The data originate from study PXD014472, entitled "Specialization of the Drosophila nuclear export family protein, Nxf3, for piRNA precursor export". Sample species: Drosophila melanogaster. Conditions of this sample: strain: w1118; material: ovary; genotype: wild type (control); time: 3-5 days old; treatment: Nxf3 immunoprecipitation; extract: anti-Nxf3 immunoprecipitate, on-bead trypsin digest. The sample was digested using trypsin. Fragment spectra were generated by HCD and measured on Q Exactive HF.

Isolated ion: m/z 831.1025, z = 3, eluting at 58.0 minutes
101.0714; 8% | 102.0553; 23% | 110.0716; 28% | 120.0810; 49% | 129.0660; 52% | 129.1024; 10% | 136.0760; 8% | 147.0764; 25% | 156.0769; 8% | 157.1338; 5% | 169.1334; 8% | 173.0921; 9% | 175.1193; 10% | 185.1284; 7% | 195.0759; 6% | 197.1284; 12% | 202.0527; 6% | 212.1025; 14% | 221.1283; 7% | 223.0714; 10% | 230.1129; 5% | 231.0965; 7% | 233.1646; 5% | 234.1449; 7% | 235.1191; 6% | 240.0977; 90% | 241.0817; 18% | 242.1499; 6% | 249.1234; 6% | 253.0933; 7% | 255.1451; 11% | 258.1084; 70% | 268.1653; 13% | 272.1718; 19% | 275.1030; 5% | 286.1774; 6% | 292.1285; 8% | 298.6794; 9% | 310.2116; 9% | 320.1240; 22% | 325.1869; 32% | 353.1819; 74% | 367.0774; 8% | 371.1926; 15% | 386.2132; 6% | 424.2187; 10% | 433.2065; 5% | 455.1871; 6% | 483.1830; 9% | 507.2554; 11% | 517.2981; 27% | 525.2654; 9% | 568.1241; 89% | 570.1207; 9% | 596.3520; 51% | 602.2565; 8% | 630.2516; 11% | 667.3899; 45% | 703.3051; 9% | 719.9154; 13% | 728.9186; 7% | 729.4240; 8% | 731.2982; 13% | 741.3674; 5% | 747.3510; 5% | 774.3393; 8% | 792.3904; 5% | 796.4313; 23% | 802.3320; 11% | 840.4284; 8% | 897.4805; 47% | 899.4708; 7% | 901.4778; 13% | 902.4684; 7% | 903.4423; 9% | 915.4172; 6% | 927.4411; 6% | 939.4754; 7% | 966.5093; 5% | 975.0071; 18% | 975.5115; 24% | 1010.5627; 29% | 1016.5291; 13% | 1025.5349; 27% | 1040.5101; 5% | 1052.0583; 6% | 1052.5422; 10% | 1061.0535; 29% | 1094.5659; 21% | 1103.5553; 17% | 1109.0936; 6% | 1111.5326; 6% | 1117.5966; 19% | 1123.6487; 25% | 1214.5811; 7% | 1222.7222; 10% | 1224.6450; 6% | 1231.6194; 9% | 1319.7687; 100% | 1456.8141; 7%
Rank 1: EQLATFTEDHPVLLTEAPLNPR - 0.99
Mods: none | Elemental formula: C111H175N29O36 | Share of listed intensity explained: 68% | Cleavages seen: 17 of 21 | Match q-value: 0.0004 | Protein: Actin-related protein 1 (Arp1, P45889) | Taxon: Drosophila melanogaster | Neutral mass: 2490.286 Da | Stretches of unproven order: E1-Q2, T7-D9, P18-L19
Annotation:
ion	m/z
Imm-Q	101.0714
a1	102.0553
Imm-H	110.0716
Imm-F	120.0810
internal LA-CO	157.1338
internal PV-CO	169.1334
internal AT	173.0921
y1	175.1193
internal LA	185.1284
internal PV	197.1284
internal NP	212.1025
internal TF-CO	221.1283
a2	230.1129
internal TE	231.0965
internal HP	235.1191
b2-H2O	240.0977
b2-NH3	241.0817
internal QL	242.1499
internal TF	249.1234
internal DH	253.0933
y2-NH3	255.1451
b2	258.1084
internal LAT-H2O	268.1653
y2	272.1718
internal LAT	286.1774
y5²⁺	298.6794
internal PVL	310.2116
internal PLN	325.1869
b3-H2O	353.1819
b3	371.1926
y3	386.2132
b4-H2O	424.2187
internal TEDH	483.1830
b5-H2O	525.2654
y5	596.3520
y6	667.3899
y13-H2O²⁺	719.9154
y13²⁺	728.9186
y13²⁺ isotope	729.4240
b13²⁺	741.3674
y7	796.4313
y8	897.4805
y16²⁺	901.4778
b17-H2O²⁺	939.4754
y17²⁺	975.0071
y17²⁺ isotope	975.5115
y9	1010.5627
y18-H2O²⁺	1016.5291
y18²⁺	1025.5349
y19-NH3²⁺	1052.5422
y19²⁺	1061.0535
y20²⁺	1117.5966
y10	1123.6487
y11	1222.7222
y12	1319.7687